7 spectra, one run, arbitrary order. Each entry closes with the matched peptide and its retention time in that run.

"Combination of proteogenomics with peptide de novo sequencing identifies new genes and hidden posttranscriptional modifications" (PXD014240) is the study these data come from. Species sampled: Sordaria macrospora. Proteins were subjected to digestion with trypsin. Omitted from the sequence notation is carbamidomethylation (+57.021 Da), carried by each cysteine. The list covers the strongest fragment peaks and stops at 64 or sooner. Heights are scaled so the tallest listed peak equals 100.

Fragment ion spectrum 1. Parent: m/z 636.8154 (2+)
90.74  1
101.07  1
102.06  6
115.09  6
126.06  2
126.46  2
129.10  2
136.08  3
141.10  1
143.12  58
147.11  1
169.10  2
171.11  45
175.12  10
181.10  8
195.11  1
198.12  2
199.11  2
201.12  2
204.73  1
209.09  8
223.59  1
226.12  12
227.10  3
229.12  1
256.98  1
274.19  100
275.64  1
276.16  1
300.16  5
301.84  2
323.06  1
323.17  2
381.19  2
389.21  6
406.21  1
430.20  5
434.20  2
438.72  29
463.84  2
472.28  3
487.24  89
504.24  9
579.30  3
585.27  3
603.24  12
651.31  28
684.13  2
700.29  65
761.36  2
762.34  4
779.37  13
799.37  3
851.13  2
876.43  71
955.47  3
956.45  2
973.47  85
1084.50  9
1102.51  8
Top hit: AVEPPQFDDVR
ID confidence: 99%
Fragment annotation:
175.12	y1
274.19	y2
389.21	y3
504.24	y4
651.31	y5
779.37	y6
876.43	y7
438.72	y7++
973.47	y8
487.24	y8++
1102.51	y9
171.11	b2
300.16	b3
761.36	y6-H2O
762.34	y6-NH3
381.19	y6-H2O++
430.20	y7-NH3++
955.47	y8-H2O
956.45	y8-NH3
1084.50	y9-H2O
143.12	a2
195.11	int(PP)
198.12	int(PQ-CO)
199.11	int(EP-CO)
201.12	int(VE-CO)
209.09	int(EP-H2O)
226.12	int(PQ)
227.10	int(EP)
229.12	int(VE)
323.17	int(PPQ)
585.27	int(PPQFD)
603.24	int(PQFDD)
700.29	int(PPQFDD)
101.07	immonium Q
102.06	immonium E
Retention time: 40.6 min

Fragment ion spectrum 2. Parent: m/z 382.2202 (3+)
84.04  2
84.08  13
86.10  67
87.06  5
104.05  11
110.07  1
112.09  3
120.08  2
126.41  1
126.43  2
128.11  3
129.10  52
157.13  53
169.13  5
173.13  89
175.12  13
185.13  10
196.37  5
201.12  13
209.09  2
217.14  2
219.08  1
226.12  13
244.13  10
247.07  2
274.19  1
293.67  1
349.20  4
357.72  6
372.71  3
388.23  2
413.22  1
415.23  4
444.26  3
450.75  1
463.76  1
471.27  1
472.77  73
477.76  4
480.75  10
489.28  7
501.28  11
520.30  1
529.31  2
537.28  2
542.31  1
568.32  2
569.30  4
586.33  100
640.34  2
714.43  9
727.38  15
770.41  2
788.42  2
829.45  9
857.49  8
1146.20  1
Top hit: SLSLSRPTQR
ID confidence: 99%
Fragment annotation:
175.12	y1
501.28	y4
372.71	y6++
857.49	y7
472.77	y8++
529.31	y9++
201.12	b2
727.38	y6-NH3
463.76	y8-H2O++
520.30	y9-H2O++
173.13	a2
444.26	int(SLSR)
84.04	immonium Q-NH3
86.10	immonium L/I
112.09	immonium R-NH3
Likely co-fragmented peptide: ALMDKPTNVR, 3+, precursor 382.21. Ions: b2 185.13, y2 274.19, y3 388.23, y4 489.28, y5 586.33, y6 714.43, y7 829.45
Retention time: 12.1 min

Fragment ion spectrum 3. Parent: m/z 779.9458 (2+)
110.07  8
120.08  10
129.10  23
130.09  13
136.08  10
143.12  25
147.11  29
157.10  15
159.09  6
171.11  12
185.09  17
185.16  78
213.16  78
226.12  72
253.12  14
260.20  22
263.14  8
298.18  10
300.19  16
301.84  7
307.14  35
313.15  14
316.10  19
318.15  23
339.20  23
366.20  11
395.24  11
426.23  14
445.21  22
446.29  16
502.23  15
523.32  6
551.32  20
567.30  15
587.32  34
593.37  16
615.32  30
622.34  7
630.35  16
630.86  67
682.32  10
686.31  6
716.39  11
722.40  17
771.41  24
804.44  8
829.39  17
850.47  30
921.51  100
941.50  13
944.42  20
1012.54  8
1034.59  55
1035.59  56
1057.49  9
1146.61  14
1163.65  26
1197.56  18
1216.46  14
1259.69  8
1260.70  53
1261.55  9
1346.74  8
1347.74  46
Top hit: LVSPQIAQEFSVLK
ID confidence: 99%
Fragment annotation:
147.11	y1
260.20	y2
446.29	y4
593.37	y5
722.40	y6
850.47	y7
921.51	y8
1034.59	y9
1259.69	y11
630.35	y11++
1346.74	y12
213.16	b2
300.19	b3
129.10	y1-H2O
130.09	y1-NH3
185.16	a2
313.15	int(SPQ)
339.20	int(PQI)
426.23	int(SPQI)
120.08	immonium F
1035.59	y9 M+1
Likely co-fragmented peptide: AVQGM(+15.99)LDFDFICK, 2+, precursor 780.36. Ions: b2 171.11, y2 307.14, y4 567.30, y5 682.32, y6 829.39, y7 944.42
Retention time: 71.2 min

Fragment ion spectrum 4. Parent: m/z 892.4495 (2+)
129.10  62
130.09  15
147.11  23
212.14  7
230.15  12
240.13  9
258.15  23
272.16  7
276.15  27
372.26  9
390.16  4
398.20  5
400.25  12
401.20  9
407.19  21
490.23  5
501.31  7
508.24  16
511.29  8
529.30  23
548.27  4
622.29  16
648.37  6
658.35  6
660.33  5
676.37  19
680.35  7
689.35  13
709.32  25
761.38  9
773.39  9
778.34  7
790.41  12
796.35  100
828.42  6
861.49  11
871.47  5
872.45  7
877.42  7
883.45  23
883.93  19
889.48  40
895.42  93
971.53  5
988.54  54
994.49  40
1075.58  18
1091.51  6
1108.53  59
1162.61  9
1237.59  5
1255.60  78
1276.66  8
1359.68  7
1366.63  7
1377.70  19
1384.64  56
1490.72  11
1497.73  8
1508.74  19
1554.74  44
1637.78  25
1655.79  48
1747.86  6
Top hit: KTGLEFNVVSSNTMEK
ID confidence: 99%
Fragment annotation:
147.11	y1
276.15	y2
407.19	y3
508.24	y4
622.29	y5
709.32	y6
796.35	y7
895.42	y8
994.49	y9
1108.53	y10
1255.60	y11
1384.64	y12
1497.73	y13
1554.74	y14
1655.79	y15
230.15	b2
400.25	b4
529.30	b5
676.37	b6
790.41	b7
889.48	b8
988.54	b9
1075.58	b10
1162.61	b11
1276.66	b12
1377.70	b13
689.35	b13++
1508.74	b14
1637.78	b15
129.10	y1-H2O
130.09	y1-NH3
258.15	y2-H2O
490.23	y4-H2O
778.34	y7-H2O
877.42	y8-H2O
1091.51	y10-NH3
1237.59	y11-H2O
1366.63	y12-H2O
212.14	b2-H2O
511.29	b5-H2O
658.35	b6-H2O
773.39	b7-NH3
871.47	b8-H2O
872.45	b8-NH3
680.35	b13-H2O++
1490.72	b14-H2O
372.26	a4
648.37	a6
861.49	a8
883.45	precursor-H2O++
883.93	precursor-NH3++
272.16	int(TGL)
390.16	int(SSNT)
401.20	int(TGLE)
Retention time: 40.3 min

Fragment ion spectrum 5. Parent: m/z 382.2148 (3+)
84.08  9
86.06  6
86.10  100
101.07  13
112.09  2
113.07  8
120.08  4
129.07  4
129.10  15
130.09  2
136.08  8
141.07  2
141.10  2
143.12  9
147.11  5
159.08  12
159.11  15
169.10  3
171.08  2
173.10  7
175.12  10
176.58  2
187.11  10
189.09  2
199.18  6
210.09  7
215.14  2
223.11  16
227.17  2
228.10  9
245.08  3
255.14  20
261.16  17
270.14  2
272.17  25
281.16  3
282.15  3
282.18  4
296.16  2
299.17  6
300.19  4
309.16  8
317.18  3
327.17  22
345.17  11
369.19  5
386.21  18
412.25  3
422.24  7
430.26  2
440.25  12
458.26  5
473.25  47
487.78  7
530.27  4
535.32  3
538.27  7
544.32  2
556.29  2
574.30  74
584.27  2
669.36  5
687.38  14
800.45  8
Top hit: GTSVIITSNPR
ID confidence: 99%
Fragment annotation:
175.12	y1
272.17	y2
386.21	y3
473.25	y4
574.30	y5
687.38	y6
800.45	y7
544.32	y10++
159.08	b2
345.17	b4
458.26	b5
255.14	y2-NH3
369.19	y3-NH3
556.29	y5-H2O
669.36	y6-H2O
141.07	b2-H2O
228.10	b3-H2O
327.17	b4-H2O
440.25	b5-H2O
317.18	a4
430.26	a5
159.11	int(SV-CO)
169.10	int(SV-H2O)
171.08	int(TS-H2O)
187.11	int(SV)
189.09	int(TS)
199.18	int(II-CO)
215.14	int(IT)
227.17	int(II)
282.18	int(SVI-H2O)
300.19	int(SVI)
86.10	immonium L/I
112.09	immonium R-NH3
Retention time: 24.9 min

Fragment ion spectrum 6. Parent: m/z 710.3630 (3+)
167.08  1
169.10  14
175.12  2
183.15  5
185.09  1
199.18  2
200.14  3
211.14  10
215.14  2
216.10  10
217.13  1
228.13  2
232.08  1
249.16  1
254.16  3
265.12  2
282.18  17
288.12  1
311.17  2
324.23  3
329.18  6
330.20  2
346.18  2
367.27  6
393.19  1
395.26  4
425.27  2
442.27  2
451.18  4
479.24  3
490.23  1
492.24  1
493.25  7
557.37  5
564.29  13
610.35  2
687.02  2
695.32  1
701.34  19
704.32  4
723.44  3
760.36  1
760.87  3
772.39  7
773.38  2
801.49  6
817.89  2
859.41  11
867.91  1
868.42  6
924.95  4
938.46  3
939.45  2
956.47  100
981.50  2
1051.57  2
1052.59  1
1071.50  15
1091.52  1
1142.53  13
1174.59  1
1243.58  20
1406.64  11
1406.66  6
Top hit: APLITNIYTADPSAHAFNGR
ID confidence: 99%
Fragment annotation:
175.12	y1
346.18	y3
493.25	y4
564.29	y5
701.34	y6
772.39	y7
859.41	y8
956.47	y9
1071.50	y10
1142.53	y11
1243.58	y12
1406.64	y13
760.36	y14++
867.91	y16++
169.10	b2
282.18	b3
395.26	b4
610.35	b6
723.44	b7
938.46	y9-H2O
939.45	y9-NH3
695.32	y13-NH3++
367.27	a4
167.08	int(PS-H2O)
183.15	int(PL-CO)
185.09	int(PS)
200.14	int(NI-CO)
211.14	int(PL)
215.14	int(IT)
216.10	int(TN)
228.13	int(NI)
265.12	int(YT)
288.12	int(TAD)
311.17	int(ITN-H2O)
324.23	int(PLI)
329.18	int(ITN)
393.19	int(PSAH)
425.27	int(PLIT)
442.27	int(LITN)
451.18	int(YTAD)
492.24	int(TNIY)
Retention time: 56.7 min

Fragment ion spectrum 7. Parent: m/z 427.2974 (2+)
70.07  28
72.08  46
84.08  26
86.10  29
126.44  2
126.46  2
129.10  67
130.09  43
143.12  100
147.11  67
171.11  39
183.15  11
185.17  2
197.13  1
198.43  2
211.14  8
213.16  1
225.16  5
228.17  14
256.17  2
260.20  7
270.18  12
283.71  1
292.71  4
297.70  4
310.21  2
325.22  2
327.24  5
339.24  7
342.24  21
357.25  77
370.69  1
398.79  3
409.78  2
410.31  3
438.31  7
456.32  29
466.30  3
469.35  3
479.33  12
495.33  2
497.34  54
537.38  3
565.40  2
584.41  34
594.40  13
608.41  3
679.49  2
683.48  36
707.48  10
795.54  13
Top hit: GLVKVPIK
ID confidence: 99%
Fragment annotation:
147.11	y1
260.20	y2
357.25	y3
456.32	y4
584.41	y5
292.71	y5++
683.48	y6
342.24	y6++
398.79	y7++
171.11	b2
270.18	b3
497.34	b5
594.40	b6
297.70	b6++
707.48	b7
129.10	y1-H2O
130.09	y1-NH3
339.24	y3-H2O
438.31	y4-H2O
479.33	b5-H2O
143.12	a2
469.35	a5
679.49	a7
183.15	int(PI-CO)
185.17	int(LV-CO)
197.13	int(VP)
211.14	int(PI)
213.16	int(LV)
228.17	int(VK)
310.21	int(VPI)
325.22	int(KVP)
327.24	int(VKV)
70.07	immonium P
72.08	immonium V
84.08	immonium K-NH3
86.10	immonium L/I
Retention time: 23.7 min